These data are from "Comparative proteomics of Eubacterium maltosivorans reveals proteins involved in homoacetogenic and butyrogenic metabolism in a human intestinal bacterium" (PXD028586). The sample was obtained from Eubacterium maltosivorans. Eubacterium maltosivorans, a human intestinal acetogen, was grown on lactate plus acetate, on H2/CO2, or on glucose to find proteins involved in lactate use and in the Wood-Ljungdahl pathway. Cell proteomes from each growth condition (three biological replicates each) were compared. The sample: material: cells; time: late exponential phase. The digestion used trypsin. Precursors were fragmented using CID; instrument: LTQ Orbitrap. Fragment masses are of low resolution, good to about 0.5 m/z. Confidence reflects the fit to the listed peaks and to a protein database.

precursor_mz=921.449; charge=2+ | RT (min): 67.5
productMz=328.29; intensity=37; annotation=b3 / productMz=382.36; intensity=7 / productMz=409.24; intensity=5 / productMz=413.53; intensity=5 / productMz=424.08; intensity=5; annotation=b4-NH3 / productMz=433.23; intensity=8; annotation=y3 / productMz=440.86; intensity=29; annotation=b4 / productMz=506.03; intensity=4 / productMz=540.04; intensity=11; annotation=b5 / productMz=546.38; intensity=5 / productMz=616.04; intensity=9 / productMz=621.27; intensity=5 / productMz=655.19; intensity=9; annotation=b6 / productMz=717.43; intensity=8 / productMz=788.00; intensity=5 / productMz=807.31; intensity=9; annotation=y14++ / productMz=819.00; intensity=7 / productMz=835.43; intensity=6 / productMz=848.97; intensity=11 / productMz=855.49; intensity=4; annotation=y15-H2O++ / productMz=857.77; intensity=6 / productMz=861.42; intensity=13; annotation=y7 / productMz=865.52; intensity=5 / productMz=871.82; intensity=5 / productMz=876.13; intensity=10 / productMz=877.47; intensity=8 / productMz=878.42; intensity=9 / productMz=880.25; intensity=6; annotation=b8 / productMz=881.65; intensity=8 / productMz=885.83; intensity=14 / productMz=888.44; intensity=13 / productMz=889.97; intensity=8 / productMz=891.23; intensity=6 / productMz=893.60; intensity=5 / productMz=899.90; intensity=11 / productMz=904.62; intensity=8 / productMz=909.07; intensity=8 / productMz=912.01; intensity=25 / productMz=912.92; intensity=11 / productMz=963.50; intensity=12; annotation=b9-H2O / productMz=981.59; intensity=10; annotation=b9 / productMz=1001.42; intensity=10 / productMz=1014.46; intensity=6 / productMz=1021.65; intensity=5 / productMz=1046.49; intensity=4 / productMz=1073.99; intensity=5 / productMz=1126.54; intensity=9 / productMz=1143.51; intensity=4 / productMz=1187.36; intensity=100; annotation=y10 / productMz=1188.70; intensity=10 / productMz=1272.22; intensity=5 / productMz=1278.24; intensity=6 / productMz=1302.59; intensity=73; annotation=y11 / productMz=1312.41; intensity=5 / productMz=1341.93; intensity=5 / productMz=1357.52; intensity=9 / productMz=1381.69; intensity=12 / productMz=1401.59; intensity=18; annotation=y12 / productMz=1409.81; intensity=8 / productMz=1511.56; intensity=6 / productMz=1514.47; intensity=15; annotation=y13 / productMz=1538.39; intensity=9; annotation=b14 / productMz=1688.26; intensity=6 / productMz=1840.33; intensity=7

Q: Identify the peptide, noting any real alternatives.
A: NNVLVDPQTGEELEER (secure, 99%)

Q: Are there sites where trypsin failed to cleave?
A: None.

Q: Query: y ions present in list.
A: y3, y7, y10, y11, y12, y13 and y14.